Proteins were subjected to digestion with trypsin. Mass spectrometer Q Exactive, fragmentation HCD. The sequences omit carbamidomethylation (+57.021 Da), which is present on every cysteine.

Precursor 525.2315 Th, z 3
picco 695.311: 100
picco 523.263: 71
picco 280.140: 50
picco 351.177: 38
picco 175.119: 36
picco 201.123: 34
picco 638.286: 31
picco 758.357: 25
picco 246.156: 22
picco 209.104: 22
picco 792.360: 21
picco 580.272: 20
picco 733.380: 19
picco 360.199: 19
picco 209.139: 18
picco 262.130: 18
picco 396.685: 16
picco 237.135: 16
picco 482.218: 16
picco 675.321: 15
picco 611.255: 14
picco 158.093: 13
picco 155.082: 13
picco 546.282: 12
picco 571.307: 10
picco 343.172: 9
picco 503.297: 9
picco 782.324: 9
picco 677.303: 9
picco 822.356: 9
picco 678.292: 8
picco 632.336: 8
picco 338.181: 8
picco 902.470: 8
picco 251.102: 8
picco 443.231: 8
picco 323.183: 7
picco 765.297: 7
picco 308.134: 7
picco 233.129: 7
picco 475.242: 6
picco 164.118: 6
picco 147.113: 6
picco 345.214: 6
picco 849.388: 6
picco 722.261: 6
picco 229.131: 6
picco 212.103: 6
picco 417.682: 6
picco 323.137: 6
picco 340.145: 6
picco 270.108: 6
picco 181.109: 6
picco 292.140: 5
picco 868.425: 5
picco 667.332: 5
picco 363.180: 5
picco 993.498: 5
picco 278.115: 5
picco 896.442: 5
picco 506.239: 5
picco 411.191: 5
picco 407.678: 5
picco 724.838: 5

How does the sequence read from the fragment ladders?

A neutral mass of 1572.673 Da follows from the precursor at m/z 525.2315 with charge 3+.

Here is the y series, read from the C-terminus and starting from water plus a proton (19.018):
y1 175.119: +156.101 = R
y2 246.156: +71.037 = A
y3 360.199: +114.043 = N
y4 523.263: +163.064 = Y
y5 638.286: +115.023 = D
y6 695.311: +57.025 = G
y7 792.360: +97.049 = P
y8 849.388: +57.028 = G
Delta mass, final y ion to intact peptide (MH+): 724.29 = a gap, left open

b series (read from the N-terminus; start 1.007, a proton):
b 280.140: +279.133 = a gap, left open
b 351.177: +71.037 = A
b 482.218: +131.041 = M
b 611.255: +129.037 = E
b 782.324: +171.069 = tentatively G + N, order unknown

The complement of y 849.388 lies 114.04 from b 611.255: N

Sequence with mass gaps: <279.133>AMENGPGDYNAR.

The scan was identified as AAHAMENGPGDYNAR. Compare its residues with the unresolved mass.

279.133 = AAH (calculated 279.133)
Total: 1572.674 Da calculated, 1572.673 Da from the precursor.

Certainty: 99%
Fragment ions: 155.082: internal GP; 158.093: y1-NH3; 175.119: y1; 181.109: internal AH-CO; 209.104: internal AH; 212.103: internal GPG; 229.131: y2-NH3; 246.156: y2; 270.108: internal PGD; 278.115: internal YN; 280.140: b3; 323.183: a4; 340.145: internal HAM; 343.172: y3-NH3; 351.177: b4; 360.199: y3; 396.685: y7++; 482.218: b5; 506.239: y4-NH3; 523.263: y4; 611.255: b6; 638.286: y5; 677.303: y6-H2O; 695.311: y6; 765.297: b8-NH3; 782.324: b8; 792.360: y7; 849.388: y8